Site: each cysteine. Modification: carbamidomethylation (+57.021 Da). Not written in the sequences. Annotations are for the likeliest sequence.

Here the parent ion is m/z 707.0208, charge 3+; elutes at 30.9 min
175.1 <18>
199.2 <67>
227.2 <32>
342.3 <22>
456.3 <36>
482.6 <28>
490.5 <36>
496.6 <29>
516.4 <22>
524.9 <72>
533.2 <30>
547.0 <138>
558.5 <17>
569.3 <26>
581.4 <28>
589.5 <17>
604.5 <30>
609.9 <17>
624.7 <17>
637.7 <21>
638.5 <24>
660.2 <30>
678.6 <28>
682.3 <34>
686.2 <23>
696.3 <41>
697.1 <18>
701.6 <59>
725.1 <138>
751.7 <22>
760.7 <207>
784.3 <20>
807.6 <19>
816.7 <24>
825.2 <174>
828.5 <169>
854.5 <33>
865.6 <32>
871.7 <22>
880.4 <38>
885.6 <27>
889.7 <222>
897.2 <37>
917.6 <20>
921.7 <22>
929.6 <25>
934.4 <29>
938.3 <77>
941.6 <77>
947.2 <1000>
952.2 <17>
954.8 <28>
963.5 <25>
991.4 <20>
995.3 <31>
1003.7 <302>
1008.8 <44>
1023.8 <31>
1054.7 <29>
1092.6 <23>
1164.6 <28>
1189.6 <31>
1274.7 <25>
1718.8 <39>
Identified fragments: 175.1 (y1), 199.2 (a2), 227.2 (b2), 342.3 (b3), 547.0 (y8++), 604.5 (y9++), 660.2 (y5), 696.3 (y11++), 725.1 (y12++), 760.7 (y13++), 825.2 (y14++), 889.7 (y15++), 947.2 (y16++), 963.5 (y7), 1003.7 (y17++), 1092.6 (y8), 1189.6 (y9-H2O)
Putative peptide: ILDEEAGAIDERFPEMKR
Confidence: 99%
Alternative assignments: none close
PTMs: none
Formula: C91H147N25O31S
Theoretical neutral mass: 2118.0416 Da
Bonds covered: 12 of 17
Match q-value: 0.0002
Measured neutral mass: 2118.041 Da
Order not shown by the fragments: A8-I9, R12-F13, P14-K17

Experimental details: The sample: run type: fraction series; organism: Candidatus Nanohaloarchaeum antarcticus with Halorubrum lacusprofundi (enrichment co-culture); material: cells (whole cell protein extract); extract: SDS-PAGE gel slice, in-gel trypsin digest; fraction: gel slice 95-175 kDa. Cleavage enzyme: trypsin. The instrument used was Orbitrap Fusion Lumos. Fragment m/z values are accurate only to about 0.5.